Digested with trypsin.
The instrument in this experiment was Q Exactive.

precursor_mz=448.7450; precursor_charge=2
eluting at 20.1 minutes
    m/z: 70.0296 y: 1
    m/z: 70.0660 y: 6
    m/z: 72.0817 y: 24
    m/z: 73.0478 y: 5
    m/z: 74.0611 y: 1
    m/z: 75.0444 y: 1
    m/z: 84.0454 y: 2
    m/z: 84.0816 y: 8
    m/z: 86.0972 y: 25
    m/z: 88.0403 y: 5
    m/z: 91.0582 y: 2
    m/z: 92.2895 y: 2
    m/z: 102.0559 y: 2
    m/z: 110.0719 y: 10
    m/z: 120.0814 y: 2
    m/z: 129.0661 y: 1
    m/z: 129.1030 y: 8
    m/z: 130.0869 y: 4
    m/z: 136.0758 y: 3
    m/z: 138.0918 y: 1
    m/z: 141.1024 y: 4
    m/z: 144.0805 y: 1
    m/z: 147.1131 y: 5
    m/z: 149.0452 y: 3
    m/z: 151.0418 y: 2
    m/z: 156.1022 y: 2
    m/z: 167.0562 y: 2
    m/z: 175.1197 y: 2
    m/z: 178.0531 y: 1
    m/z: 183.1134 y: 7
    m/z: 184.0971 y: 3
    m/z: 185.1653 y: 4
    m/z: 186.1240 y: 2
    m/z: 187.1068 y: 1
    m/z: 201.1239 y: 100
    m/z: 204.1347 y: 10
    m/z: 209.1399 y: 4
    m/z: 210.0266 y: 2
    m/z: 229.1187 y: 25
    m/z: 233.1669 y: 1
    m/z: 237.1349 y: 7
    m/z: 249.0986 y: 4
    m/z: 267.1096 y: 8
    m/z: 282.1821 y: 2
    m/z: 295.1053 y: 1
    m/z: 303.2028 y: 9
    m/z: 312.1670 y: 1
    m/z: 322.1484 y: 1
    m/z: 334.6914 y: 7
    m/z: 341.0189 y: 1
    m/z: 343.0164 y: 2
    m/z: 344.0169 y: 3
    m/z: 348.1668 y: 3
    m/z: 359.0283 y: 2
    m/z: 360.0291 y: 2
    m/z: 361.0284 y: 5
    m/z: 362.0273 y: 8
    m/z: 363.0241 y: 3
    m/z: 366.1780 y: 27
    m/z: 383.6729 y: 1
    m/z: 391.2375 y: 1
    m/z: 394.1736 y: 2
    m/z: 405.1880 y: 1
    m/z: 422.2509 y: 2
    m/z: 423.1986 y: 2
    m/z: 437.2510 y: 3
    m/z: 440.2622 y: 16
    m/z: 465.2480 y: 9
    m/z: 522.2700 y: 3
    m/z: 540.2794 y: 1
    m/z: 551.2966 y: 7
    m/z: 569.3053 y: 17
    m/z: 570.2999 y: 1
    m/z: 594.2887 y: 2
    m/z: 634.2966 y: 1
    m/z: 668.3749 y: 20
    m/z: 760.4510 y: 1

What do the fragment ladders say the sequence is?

The 2+ precursor ion, m/z 448.7450, has neutral mass 895.475 Da.

Take water plus a proton (19.018) as the start and read the y series from the C-terminus:
y1 147.1131: +128.0953 = K
y2 204.1347: +57.0216 = G
y3 303.2028: +99.0681 = V
y4 440.2622: +137.0594 = H
y5 569.3053: +129.0431 = E
y6 668.3749: +99.0696 = V
Last y ion to MH+: 228.11 = a gap that fits D + L/I, or E + V, or M + P (order open)

b ladder (N-terminus first), start = proton (1.007):
b2 229.1187: +228.1114 = a gap that fits D + L/I, or E + V, or M + P (order open)
b? 594.2887: +365.1700 = a stretch that the mass alone does not identify
Taking water and the last b ion from MH+ leaves 284.18 = a gap that fits K + R (order open)

That gives (228.1114 Da)VEHVGK; these steps do not settle the rest.

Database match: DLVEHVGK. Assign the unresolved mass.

228.1114 Da is DL, whose residues add up to 228.111.
The whole peptide comes to 895.476 Da, against 895.475 measured.

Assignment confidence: 0.99
Ion assignments: 72.0817 (imm. V); 84.0454 (imm. E-H2O); 84.0816 (imm. K-NH3); 86.0972 (imm. L/I); 88.0403 (a1); 102.0559 (imm. E); 110.0719 (imm. H); 129.1030 (y1-H2O); 130.0869 (y1-NH3); 147.1131 (y1); 186.1240 (y2-H2O); 187.1068 (y2-NH3); 201.1239 (a2); 204.1347 (y2); 209.1399 (HV-CO internal); 229.1187 (b2); 237.1349 (HV internal); 249.0986 (EH-H2O internal); 267.1096 (EH internal); 303.2028 (y3); 334.6914 (y6++); 348.1668 (VEH-H2O internal); 366.1780 (VEH internal); 422.2509 (y4-H2O); 423.1986 (EHVG internal); 440.2622 (y4); 465.2480 (VEHV internal); 551.2966 (y5-H2O); 569.3053 (y5); 594.2887 (b5); 668.3749 (y6)